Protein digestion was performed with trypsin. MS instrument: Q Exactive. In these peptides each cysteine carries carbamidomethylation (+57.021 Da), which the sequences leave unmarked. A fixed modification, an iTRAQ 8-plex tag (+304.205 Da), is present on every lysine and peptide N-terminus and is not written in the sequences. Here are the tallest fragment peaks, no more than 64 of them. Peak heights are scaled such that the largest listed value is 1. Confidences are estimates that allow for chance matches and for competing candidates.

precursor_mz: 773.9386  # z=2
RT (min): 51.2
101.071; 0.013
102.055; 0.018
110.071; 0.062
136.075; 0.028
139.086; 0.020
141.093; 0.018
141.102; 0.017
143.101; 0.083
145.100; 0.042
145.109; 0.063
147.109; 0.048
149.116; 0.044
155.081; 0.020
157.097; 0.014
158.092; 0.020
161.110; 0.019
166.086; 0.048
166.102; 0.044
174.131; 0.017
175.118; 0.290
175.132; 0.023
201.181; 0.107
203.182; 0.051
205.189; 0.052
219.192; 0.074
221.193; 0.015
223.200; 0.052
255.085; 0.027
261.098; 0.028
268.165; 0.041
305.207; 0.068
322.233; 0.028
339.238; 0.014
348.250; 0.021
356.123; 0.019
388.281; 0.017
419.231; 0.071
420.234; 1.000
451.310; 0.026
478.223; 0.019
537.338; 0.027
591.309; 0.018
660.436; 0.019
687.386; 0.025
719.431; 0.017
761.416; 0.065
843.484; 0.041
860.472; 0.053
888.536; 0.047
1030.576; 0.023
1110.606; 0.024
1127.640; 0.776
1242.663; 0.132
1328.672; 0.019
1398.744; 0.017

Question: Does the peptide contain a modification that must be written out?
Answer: No, there is none to report.

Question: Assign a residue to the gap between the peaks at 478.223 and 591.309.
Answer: The spacing comes out at 113.086. That corresponds to leucine or isoleucine (L/I), residue mass 113.084.

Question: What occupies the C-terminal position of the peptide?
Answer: Arginine, R.

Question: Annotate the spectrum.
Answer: {"155.081": "int. PG", "157.097": "int. VG", "158.092": "y1-NH3+", "175.118": "y1+", "268.165": "int. PGI", "420.234": "b1+", "478.223": "y4+", "537.338": "int. PGIVGL", "591.309": "y5+", "687.386": "b4+", "761.416": "y7+", "843.484": "b6+", "860.472": "y8+", "1030.576": "y10+", "1110.606": "y11-NH3+", "1127.640": "y11+"}

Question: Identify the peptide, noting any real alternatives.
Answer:
1) DPGIVGLLTSDR, probability 99%

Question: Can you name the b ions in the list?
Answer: b1, b4 and b6.

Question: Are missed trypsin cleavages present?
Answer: Zero.